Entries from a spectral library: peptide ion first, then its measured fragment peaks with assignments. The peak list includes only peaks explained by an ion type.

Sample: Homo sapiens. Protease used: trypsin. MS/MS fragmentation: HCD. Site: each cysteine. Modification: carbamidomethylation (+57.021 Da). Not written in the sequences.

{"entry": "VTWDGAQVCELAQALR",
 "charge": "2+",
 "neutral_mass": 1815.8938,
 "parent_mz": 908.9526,
 "peaks": [[159.092, 49, "Imm-W"], [173.129, 6, "a2"], [175.119, 24, "y1"], [201.124, 16, "b2"], [288.203, 14, "y2"], [302.114, 8, "int. WD"], [359.240, 24, "y3"], [369.193, 8, "b3-H2O"], [487.299, 24, "y4"], [558.335, 22, "y5"], [612.274, 14, "b6-H2O"], [630.299, 7, "b6"], [671.416, 18, "y6"], [740.329, 12, "b7-H2O"], [758.347, 7, "b7"], [800.459, 20, "y7"], [960.490, 100, "y8"], [1059.559, 67, "y9"], [1170.602, 7, "y10-NH3"], [1187.623, 55, "y10"], [1258.662, 17, "y11"], [1315.671, 51, "y12"], [1430.715, 36, "y13"]]}
Probability correct: 99%

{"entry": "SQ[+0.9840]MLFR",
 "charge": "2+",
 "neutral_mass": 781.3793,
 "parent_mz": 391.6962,
 "peaks": [[120.081, 2, "Imm-F"], [158.093, 2, "y1-NH3"], [175.119, 11, "y1"], [189.087, 39, "a2"], [199.072, 3, "b2-H2O"], [217.082, 34, "b2"], [217.137, 3, "int. ML-CO"], [245.132, 2, "int. ML"], [305.161, 6, "y2-NH3"], [322.188, 16, "y2"], [348.122, 3, "b3"], [418.245, 1, "y3-NH3"], [435.272, 30, "y3"], [549.287, 3, "y4-NH3"], [566.312, 100, "y4"], [695.355, 3, "y5"]]}
Probability correct: 99%

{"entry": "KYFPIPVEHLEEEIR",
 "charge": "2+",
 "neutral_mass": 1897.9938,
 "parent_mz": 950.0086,
 "peaks": [[136.076, 2, "Imm-Y"], [175.119, 5, "y1"], [183.149, 3, "int. PI-CO"], [211.144, 3, "int. PI"], [245.127, 5, "int. FP"], [274.154, 4, "b2-H2O"], [288.203, 12, "y2"], [292.166, 3, "b2"], [358.215, 4, "int. FPI"], [411.238, 4, "a3"], [421.223, 16, "b3-H2O"], [422.215, 3, "b3-NH3"], [439.232, 26, "b3"], [546.287, 6, "y4"], [621.371, 5, "a5"], [625.820, 35, "y10^2+"], [649.372, 29, "b5"], [675.324, 4, "y5"], [730.887, 19, "y12^2+"], [804.430, 25, "y13^2+"], [804.926, 30, "y13^2+ 13C"], [925.473, 11, "y7"], [1054.525, 6, "y8"], [1250.637, 100, "y10"], [1460.780, 68, "y12"], [1607.829, 4, "y13"]]}
Probability correct: 99%

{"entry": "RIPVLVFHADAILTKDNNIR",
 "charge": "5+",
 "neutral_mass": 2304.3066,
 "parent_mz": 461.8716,
 "peaks": [[110.072, 38, "Imm-H"], [120.082, 14, "Imm-F"], [157.109, 11, "y1-H2O"], [175.119, 9, "y1"], [242.198, 29, "a2"], [270.193, 100, "b2"], [324.129, 8, "int. HAD"], [380.210, 8, "y6^2+"], [430.733, 15, "y7^2+"], [438.321, 53, "a4"], [466.317, 68, "b4"], [516.292, 17, "y4"], [579.399, 10, "b5"], [631.317, 63, "y5"], [672.361, 11, "y12^2+"], [693.408, 15, "int. PVLVFH"], [741.400, 10, "y6-H2O"], [759.415, 33, "y6"], [860.460, 38, "y7"], [973.546, 14, "y8"]]}
Probability correct: 99%

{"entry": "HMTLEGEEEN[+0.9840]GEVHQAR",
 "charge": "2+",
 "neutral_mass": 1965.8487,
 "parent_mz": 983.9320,
 "peaks": [[175.119, 8, "y1"], [241.111, 17, "a2"], [269.106, 100, "b2"], [352.146, 5, "b3-H2O"], [370.152, 25, "b3"], [374.214, 20, "y3"], [483.236, 15, "b4"], [511.274, 22, "y4"], [610.344, 18, "y5"], [612.277, 26, "b5"], [796.405, 71, "y7"], [849.884, 19, "y15^2+"], [911.432, 15, "y8"], [912.437, 16, "y8 13C"], [915.400, 7, "y16^2+"], [915.894, 15, "y16^2+ 13C"], [927.394, 7, "b8"], [974.924, 43, "precursor-H2O^2+"], [1040.469, 18, "y9"], [1169.522, 24, "y10"], [1171.462, 28, "b10"], [1298.560, 6, "y11"], [1355.582, 46, "y12"], [1484.619, 29, "y13"], [1597.721, 25, "y14"], [1698.756, 63, "y15"], [1829.774, 7, "y16"]]}
Probability correct: 99%

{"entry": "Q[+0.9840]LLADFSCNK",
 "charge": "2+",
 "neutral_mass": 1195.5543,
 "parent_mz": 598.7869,
 "peaks": [[102.056, 7, "a1"], [120.081, 13, "Imm-F"], [129.103, 16, "y1-H2O"], [130.087, 6, "y1-NH3"], [133.043, 5, "Imm-C(cam)"], [147.113, 9, "y1"], [157.134, 11, "int. LA-CO"], [185.129, 9, "int. LA"], [215.140, 100, "a2"], [225.124, 14, "b2-H2O"], [235.108, 5, "int. FS"], [243.135, 49, "b2"], [248.070, 6, "int. SC"], [261.156, 15, "y2"], [300.156, 12, "int. LAD"], [338.208, 24, "b3-H2O"], [356.219, 6, "b3"], [404.160, 6, "y3-NH3"], [421.188, 20, "y3"], [508.219, 37, "y4"], [655.288, 52, "y5"], [770.314, 62, "y6"], [841.352, 87, "y7"], [954.436, 46, "y8"]]}
Probability correct: 99%